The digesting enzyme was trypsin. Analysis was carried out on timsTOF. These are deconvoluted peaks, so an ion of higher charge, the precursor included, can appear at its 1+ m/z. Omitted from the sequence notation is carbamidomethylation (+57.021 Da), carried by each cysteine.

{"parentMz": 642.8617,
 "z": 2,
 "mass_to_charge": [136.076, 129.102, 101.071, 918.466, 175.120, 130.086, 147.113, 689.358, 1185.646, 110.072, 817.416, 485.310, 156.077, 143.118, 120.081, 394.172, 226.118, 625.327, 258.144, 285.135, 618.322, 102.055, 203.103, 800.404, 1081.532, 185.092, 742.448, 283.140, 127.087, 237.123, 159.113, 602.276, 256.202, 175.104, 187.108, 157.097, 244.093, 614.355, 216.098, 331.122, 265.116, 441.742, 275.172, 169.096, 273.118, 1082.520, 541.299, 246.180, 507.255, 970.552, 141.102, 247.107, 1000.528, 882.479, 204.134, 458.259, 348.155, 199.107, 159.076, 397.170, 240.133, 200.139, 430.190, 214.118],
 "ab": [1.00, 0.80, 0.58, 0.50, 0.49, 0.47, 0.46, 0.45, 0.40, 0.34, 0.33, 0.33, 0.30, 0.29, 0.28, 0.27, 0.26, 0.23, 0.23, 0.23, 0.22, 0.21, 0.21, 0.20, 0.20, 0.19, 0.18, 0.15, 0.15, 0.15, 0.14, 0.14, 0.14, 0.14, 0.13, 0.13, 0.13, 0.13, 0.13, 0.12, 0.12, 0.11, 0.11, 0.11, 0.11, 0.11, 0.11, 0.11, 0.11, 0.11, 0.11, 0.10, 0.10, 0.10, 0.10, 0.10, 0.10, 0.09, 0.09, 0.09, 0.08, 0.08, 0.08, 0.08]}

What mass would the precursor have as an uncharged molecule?
In daltons, 1283.709, from (m/z − 1.00728) × 2.

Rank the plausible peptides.
VSQDLKEPLQK (near certain)

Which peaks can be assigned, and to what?
101.071: immonium Q; 102.055: immonium E; 129.102: y1-H2O+; 130.086: y1-NH3+; 147.113: y1+; 159.113: a2+; 169.096: b2-H2O+; 187.108: b2+; 258.144: y2-NH3+; 275.172: y2+; 430.190: b4+; 485.310: y4+; 541.299: y9-NH3++; 614.355: y5+; 742.448: y6+; 800.404: b7+; 970.552: y8+; 1185.646: y10+

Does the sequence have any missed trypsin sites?
Yes, 1; the enzyme did not cut after K6.

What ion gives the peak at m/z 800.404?
That's b7+ at m/z 800.404, in other words the first 7 residues (VSQDLKE), charge 1+.

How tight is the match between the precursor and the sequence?
Calculated m/z: 642.8615; error: +0.3 ppm.

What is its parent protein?
Bcl-2-like protein 13 (Bcl2l13, P59017), residues 108 to 118.